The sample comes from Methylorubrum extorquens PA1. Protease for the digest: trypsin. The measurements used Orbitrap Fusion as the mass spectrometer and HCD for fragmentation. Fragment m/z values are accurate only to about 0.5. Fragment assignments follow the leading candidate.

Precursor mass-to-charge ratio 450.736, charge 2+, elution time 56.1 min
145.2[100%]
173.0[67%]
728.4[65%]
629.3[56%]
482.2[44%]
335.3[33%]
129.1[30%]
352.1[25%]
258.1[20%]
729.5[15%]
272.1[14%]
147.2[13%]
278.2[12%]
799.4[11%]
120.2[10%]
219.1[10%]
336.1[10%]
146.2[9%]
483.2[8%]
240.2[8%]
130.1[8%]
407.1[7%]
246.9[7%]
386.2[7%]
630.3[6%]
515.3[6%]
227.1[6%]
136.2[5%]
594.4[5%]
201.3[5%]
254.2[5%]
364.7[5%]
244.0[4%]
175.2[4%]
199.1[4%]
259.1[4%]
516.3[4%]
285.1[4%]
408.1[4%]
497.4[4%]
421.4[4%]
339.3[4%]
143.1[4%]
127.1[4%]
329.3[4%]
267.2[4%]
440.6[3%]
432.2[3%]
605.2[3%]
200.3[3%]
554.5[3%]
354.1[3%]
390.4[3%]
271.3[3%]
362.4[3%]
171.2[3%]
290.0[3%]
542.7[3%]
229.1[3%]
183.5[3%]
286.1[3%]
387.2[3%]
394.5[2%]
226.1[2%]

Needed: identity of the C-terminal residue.
Lysine, written K.

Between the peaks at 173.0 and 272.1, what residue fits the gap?
Observed 99.1, residue mass 99.1, matched to valine (V).

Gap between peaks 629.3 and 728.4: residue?
Subtraction gives 99.1, which matches the residue mass of valine (V) (99.1).

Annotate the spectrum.
m/z 120.2: F immonium
m/z 129.1: y1-H2O
m/z 145.2: a2
m/z 147.2: y1
m/z 173.0: b2
m/z 254.2: b3-H2O
m/z 272.1: b3
m/z 278.2: y2
m/z 335.3: y3
m/z 364.7: y6++
m/z 482.2: y4
m/z 483.2: y4 isotope
m/z 629.3: y5
m/z 630.3: y5 isotope
m/z 728.4: y6
m/z 729.5: y6 isotope
m/z 799.4: y7

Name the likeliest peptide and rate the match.
- TAVFFGMK [0.99]